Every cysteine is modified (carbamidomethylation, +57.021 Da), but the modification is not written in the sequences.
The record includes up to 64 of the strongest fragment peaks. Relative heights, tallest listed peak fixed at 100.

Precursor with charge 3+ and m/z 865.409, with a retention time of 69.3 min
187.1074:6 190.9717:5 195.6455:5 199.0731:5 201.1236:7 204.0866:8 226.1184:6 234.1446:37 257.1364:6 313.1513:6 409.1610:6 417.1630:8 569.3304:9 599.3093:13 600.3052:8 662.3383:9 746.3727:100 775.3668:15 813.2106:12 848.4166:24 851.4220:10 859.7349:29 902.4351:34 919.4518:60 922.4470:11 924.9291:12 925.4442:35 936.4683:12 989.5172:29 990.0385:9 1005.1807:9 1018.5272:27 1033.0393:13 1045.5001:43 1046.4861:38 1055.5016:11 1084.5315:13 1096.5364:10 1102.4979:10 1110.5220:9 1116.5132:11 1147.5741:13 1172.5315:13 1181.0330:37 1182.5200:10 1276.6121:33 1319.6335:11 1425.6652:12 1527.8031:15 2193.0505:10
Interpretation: [Carbamyl]-GRVGWFPSDCLEEVANRSQESK [confident, 99%]
Modifications: carbamylation on the N-terminus; Monoisotopic mass: 2593.1979 Da; Protein's organism: Homo sapiens; Precursor neutral mass: 2593.205 Da
Assigned peaks: 234.1446 is y2 | 257.1364 is b2 | 599.3093 is b5 | 746.3727 is b6 | 775.3668 is y13^2+ | 848.4166 is y7 | 859.7349 is p-NH3^3+ | 902.4351 is y8-NH3 | 919.4518 is y8 | 924.9291 is y16^2+ | 1018.5272 is y9 | 1045.5001 is b9 | 1116.5132 is b19^2+ | 1147.5741 is y10 | 1172.5315 is b20-NH3^2+ | 1181.0330 is b20^2+ | 1276.6121 is y11

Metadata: This one is from Homo sapiens. Conditions of this sample: strain: U2OS; treatment: untreated; time: 0 h; extract: His10-SUMO-2 conjugate purification (denaturing). Digestion: trypsin. Note that fragmentation was by HCD.